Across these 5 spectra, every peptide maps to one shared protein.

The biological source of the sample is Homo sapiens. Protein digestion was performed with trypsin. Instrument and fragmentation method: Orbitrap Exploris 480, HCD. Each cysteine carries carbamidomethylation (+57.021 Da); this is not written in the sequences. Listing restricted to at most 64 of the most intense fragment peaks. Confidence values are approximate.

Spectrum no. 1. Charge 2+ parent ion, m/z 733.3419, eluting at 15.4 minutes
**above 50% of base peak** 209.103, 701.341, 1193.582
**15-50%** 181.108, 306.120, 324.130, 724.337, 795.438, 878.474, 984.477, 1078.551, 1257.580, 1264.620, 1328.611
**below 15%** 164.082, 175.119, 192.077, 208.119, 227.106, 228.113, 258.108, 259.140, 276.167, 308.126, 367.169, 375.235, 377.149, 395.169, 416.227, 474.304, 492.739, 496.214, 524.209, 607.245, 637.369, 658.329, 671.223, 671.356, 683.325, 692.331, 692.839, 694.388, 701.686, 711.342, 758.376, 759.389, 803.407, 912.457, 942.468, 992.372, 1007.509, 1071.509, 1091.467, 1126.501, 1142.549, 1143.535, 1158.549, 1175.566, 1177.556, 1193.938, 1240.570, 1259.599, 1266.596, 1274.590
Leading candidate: HADAEM[Oxidation]TGYVVTR - secure, 99%
Fragment matches:
175.119 → y1+
181.108 → a2+
209.103 → b2+
258.108 → int(ADA)
259.140 → y2-NH3+
276.167 → y2+
306.120 → b3-H2O+
324.130 → b3+
375.235 → y3+
395.169 → b4+
474.304 → y4+
496.214 → a5+
524.209 → b5+
607.245 → b6-CH4SO+
637.369 → y5+
694.388 → y6+
701.341 → prec-CH4SO++
724.337 → prec-H2O++
795.438 → y7+
878.474 → y8-CH4SO+
942.468 → y8+
992.372 → b9+
1071.509 → y9+
1078.551 → y10-CH4SO+
1142.549 → y10+
1193.582 → y11-CH4SO+
1240.570 → y11-NH3+
1257.580 → y11+
1264.620 → y12-CH4SO+
1328.611 → y12+

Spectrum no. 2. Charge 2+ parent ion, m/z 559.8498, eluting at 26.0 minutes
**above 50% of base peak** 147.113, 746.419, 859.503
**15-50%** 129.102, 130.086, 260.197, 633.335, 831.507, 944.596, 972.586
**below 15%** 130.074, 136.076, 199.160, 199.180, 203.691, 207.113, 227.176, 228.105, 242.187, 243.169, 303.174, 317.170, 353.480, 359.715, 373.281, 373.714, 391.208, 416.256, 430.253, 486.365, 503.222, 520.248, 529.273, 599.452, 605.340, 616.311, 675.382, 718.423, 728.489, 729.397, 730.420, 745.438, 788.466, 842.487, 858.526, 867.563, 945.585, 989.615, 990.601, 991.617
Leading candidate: AYRELLLLK - secure, 99%
Fragment matches:
129.102 → y1-H2O+
130.086 → y1-NH3+
136.076 → Y immonium
147.113 → y1+
199.180 → int(LL-CO)
207.113 → a2+
227.176 → int(LL)
242.187 → y2-H2O+
243.169 → y2-NH3+
260.197 → y2+
317.170 → b5++
373.281 → y3+
373.714 → b6++
391.208 → b3+
430.253 → b7++
486.365 → y4+
503.222 → b4-NH3+
520.248 → b4+
599.452 → y5+
605.340 → a5+
616.311 → b5-NH3+
633.335 → b5+
718.423 → a6+
728.489 → y6+
729.397 → b6-NH3+
746.419 → b6+
831.507 → a7+
859.503 → b7+
867.563 → y7-NH3+
944.596 → a8+
972.586 → b8+

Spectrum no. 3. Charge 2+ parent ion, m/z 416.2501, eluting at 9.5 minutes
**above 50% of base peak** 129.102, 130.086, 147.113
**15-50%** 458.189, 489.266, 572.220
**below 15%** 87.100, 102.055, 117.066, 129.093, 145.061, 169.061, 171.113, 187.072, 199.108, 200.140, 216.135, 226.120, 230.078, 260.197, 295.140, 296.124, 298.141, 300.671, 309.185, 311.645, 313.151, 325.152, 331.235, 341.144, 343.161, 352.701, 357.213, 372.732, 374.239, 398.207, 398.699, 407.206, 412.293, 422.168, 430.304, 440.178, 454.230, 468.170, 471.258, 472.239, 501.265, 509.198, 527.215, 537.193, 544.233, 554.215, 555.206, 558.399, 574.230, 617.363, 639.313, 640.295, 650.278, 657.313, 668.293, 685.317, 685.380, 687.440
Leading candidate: SGEKVAIK - secure, 99%
Fragment matches:
102.055 → E immonium
117.066 → a2+
129.102 → y1-H2O+
130.086 → y1-NH3+
145.061 → b2+
147.113 → y1+
260.197 → y2+
331.235 → y3+
357.213 → int(EKV)
372.732 → y7++
412.293 → y4-H2O+
430.304 → y4+
501.265 → b5+
558.399 → y5+
685.380 → b7+
687.440 → y6+

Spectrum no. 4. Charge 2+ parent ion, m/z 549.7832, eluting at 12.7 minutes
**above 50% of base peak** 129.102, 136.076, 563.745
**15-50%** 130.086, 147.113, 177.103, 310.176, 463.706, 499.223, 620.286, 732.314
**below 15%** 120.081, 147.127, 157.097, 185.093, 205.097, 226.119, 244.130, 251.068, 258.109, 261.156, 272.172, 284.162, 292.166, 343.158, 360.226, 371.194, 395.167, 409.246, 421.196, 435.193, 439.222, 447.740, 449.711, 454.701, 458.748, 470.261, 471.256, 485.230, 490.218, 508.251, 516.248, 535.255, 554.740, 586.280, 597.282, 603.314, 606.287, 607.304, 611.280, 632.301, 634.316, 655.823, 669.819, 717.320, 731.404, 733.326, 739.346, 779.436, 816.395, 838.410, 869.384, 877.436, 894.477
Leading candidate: GFYKQDVNK - secure, 98%
Fragment matches:
120.081 → F immonium
129.102 → y1-H2O+
130.086 → y1-NH3+
136.076 → Y immonium
147.113 → y1+
177.103 → a2+
205.097 → b2+
244.130 → y2-NH3+
261.156 → y2+
360.226 → y3+
439.222 → y7-NH3++
447.740 → y7++
471.256 → int(KQDV)
535.255 → int(YKQD)
586.280 → y5-NH3+
603.314 → y5+
731.404 → y6+
739.346 → b6+
838.410 → b7+
877.436 → y7-NH3+
894.477 → y7+

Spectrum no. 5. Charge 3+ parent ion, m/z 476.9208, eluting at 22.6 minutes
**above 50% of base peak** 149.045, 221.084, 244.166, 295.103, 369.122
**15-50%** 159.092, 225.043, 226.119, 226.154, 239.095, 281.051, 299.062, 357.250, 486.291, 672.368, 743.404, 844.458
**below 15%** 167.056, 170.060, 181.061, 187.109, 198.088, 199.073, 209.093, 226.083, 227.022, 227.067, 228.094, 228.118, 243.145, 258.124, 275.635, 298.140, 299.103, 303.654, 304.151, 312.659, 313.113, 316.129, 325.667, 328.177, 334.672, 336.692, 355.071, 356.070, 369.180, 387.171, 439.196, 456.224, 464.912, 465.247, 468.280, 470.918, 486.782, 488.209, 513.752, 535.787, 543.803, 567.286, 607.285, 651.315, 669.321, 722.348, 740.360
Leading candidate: QDVNKTAWELPK - secure, 99%
Fragment matches:
159.092 → W immonium
226.083 → b2-H2O+
226.154 → y2-H2O+
227.067 → b2-NH3+
244.166 → y2+
328.177 → y5-NH3++
334.672 → b6-H2O++
336.692 → y5++
357.250 → y3+
439.196 → b4-H2O+
468.280 → y4-H2O+
470.918 → prec-H2O+++
486.291 → y4+
486.782 → y8++
543.803 → y9++
567.286 → b5-H2O+
669.321 → b6-NH3+
672.368 → y5+
740.360 → b7-NH3+
743.404 → y6+
844.458 → y7+

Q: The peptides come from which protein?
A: Mitogen-activated protein kinase 13 (MAPK13, O15264).

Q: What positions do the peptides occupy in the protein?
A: GFYKQDVNK (8-16), QDVNKTAWELPK (12-23), SGEKVAIK (47-54), AYRELLLLK (69-77), HADAEMTGYVVTR (174-186).

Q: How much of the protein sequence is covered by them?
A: The covered part amounts to 46 of 365 residues (13%).